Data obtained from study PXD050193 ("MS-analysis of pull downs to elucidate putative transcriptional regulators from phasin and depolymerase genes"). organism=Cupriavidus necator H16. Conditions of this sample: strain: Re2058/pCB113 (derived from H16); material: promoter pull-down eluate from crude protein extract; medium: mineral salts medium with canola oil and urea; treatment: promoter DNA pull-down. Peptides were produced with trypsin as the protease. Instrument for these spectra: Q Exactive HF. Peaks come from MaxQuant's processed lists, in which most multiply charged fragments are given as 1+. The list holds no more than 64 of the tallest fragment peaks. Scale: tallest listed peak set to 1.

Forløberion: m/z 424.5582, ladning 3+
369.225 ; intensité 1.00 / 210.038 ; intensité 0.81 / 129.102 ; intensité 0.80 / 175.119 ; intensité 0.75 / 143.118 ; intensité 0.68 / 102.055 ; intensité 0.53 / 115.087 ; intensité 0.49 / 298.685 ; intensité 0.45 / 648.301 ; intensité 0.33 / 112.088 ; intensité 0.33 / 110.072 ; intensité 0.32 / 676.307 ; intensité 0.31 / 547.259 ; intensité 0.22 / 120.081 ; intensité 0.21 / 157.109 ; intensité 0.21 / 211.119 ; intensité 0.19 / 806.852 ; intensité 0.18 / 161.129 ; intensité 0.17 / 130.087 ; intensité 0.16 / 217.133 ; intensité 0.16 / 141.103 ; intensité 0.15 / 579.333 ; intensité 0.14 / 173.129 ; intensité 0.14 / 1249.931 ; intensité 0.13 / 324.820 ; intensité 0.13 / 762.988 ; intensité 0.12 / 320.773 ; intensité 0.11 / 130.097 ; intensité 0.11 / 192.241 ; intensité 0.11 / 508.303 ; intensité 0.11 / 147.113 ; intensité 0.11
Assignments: 175.119 is y1 +R | 369.225 is y3 +PP | 298.685 is y5++ +AR | 547.259 is b5 | 676.307 is b6 +E | 157.109 is y1-H2O | 508.303 is y4-NH3 | 579.333 is y5-NH3 | 102.055 is immonium E | 112.088 is immonium R-NH3 | 120.081 is immonium F
Candidates, best first:
- RFEGGEARPPR: 0.90
Formula: C54H86N20O16 | Calculated mass: 1270.6531 Da | Mass error: -0.2 ppm | Bond coverage: 4 of 10 | Protein match: Dual-specificity RNA pseudouridine synthase RluF (rsuA1, Q0KA13) | Organism: Cupriavidus necator | Precursor neutral mass: 1270.653 Da